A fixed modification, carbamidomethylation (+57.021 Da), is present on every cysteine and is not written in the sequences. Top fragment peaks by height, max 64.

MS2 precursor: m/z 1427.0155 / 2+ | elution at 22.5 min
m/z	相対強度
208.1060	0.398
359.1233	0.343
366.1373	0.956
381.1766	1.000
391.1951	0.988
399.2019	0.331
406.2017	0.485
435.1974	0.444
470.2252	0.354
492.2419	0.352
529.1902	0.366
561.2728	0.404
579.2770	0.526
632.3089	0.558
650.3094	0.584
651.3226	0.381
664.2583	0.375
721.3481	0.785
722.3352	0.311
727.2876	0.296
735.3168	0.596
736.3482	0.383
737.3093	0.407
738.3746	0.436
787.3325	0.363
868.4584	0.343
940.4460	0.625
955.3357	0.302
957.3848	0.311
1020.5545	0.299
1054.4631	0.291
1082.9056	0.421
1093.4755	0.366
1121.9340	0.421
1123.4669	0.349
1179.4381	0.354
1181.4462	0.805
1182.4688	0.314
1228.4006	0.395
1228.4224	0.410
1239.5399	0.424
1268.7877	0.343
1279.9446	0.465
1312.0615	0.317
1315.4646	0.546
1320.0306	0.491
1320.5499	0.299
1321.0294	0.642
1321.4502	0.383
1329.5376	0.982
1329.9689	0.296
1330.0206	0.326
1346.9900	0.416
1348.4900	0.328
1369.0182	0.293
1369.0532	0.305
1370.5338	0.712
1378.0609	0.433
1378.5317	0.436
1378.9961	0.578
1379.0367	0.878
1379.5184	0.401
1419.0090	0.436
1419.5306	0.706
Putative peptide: QPATPTAAES(+79.97)S(+79.97)EGEGEEGDDGGETESR
Assignment confidence: low
Observed mass: 2852.016 Da
Fragment assignments: 208.1060: b2-H2O, 359.1233: int(DGGE), 381.1766: b4-NH3, 391.1951: y3, 470.2252: int(PTAAE), 492.2419: y4, 579.2770: b6-NH3, 650.3094: b7-NH3, 721.3481: b8-NH3, 735.3168: y7, 738.3746: b8, 1179.4381: y23-H3PO4 2+, 1228.4224: y23 2+

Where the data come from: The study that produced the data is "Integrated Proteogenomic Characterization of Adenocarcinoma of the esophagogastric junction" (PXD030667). In terms of species, the sample is from Homo sapiens. Digestion: trypsin. Note that the instrument was autoflex.